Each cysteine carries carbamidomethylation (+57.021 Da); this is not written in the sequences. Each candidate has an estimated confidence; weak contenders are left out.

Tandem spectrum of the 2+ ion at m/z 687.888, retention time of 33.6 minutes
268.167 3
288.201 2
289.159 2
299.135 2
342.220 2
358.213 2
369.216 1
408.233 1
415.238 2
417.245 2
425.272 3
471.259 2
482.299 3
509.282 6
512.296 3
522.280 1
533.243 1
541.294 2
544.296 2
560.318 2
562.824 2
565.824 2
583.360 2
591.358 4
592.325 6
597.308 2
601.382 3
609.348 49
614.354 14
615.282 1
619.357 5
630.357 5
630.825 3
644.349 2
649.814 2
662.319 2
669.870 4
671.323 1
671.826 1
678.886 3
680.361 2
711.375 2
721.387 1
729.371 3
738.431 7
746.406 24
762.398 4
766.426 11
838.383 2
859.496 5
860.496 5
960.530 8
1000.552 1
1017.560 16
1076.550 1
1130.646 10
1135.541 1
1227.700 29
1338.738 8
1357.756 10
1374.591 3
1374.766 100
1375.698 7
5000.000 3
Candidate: FPLGTLHPSHLR (prob. 99%)
Modified residues: none | Explained intensity: 77% | Backbone bonds with an ion: 9 of 11 | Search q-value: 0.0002 | Precursor neutral mass: 1373.761 Da | Order not fixed by the main ion series: S9-H10, L11-R12
Explained peaks:
268.167 3 int PLG
288.201 2 y2
289.159 2 unassigned
299.135 2 unassigned
342.220 2 unassigned
358.213 2 b3
369.216 1 int PLGT
408.233 1 y3-NH3
415.238 2 b4
417.245 2 unassigned
425.272 3 unassigned
471.259 2 unassigned
482.299 3 int PLGTL
509.282 6 y9^2
512.296 3 y4
522.280 1 unassigned
533.243 1 unassigned
541.294 2 unassigned
544.296 2 b10^2
560.318 2 unassigned
562.824 2 unassigned
565.824 2 y10^2
583.360 2 unassigned
591.358 4 unassigned
592.325 6 y5-NH3
597.308 2 unassigned
601.382 3 unassigned
609.348 49 y5
614.354 14 y11^2
615.282 1 unassigned
619.357 5 int PLGTLH
630.357 5 unassigned
630.825 3 unassigned
644.349 2 unassigned
649.814 2 unassigned
662.319 2 unassigned
669.870 4 unassigned
671.323 1 unassigned
671.826 1 unassigned
678.886 3 prec-H2O^2
680.361 2 unassigned
711.375 2 unassigned
721.387 1 unassigned
729.371 3 y6-NH3
738.431 7 a7
746.406 24 y6
762.398 4 unassigned
766.426 11 b7
838.383 2 unassigned
859.496 5 y7
860.496 5 y7 isotope
960.530 8 y8
1000.552 1 unassigned
1017.560 16 y9
1076.550 1 unassigned
1130.646 10 y10
1135.541 1 unassigned
1227.700 29 y11
1338.738 8 unassigned
1357.756 10 unassigned
1374.591 3 unassigned
1374.766 100 prec
1375.698 7 unassigned
5000.000 3 unassigned

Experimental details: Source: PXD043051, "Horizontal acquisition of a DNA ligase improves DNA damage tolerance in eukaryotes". Sample organism: Adineta vaga. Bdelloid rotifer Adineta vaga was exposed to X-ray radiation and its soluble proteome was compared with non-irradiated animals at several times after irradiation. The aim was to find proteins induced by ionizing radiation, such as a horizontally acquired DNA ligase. Recorded for this sample: material: whole animal soluble protein extract. Enzymatic digestion was performed using trypsin. Instrument of acquisition: timsTOF Pro.